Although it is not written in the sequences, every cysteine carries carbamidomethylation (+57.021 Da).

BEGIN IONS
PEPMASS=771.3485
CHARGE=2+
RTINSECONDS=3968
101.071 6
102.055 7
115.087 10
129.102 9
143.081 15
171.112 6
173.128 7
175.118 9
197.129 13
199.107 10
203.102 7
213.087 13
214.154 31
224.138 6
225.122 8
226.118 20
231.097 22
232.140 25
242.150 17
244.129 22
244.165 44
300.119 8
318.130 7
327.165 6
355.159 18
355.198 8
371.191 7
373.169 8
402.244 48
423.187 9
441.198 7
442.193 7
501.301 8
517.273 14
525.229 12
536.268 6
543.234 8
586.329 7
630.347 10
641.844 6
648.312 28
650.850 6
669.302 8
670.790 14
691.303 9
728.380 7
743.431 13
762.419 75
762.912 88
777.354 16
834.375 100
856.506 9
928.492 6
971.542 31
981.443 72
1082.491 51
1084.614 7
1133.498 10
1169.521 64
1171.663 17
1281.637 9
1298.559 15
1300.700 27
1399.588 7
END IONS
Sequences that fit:
1. AATESTFGEMDGIGR, very strong
Error: -0.2 ppm | Share of listed intensity explained: 52% | Bonds covered: 12 of 14 | Termini: one end was not made by the enzyme | Stretches of unproven order: G12-I13
Fragment assignments: 834.38 y8; 981.44 y9; 1169.52 y11; 1082.49 y10; 402.24 y4; 648.31 y6; 232.14 y2; 231.10 int(TE); 244.13 b3; 226.12 b3-H2O; 355.16 b4-H2O; 777.35 y7; 143.08 b2; 1298.56 y12; 517.27 y5; 213.09 int(TE-H2O); 115.09 a2; 691.30 y13-H2O^2; 175.12 y1; 300.12 int(TES-H2O); 543.23 b6-H2O; 373.17 b4; 203.10 int(TE-CO); 442.19 b5-H2O; 102.06 imm(E); 318.13 int(TES); 171.11 int(GI)

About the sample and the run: The sample is from Marchantia polymorpha. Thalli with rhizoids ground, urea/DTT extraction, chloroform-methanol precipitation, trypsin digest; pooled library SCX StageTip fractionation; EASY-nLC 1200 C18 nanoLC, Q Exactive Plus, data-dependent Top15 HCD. Protease for the digest: trypsin. The peptide ions were fragmented by HCD; the mass spectrometer was Q Exactive Plus.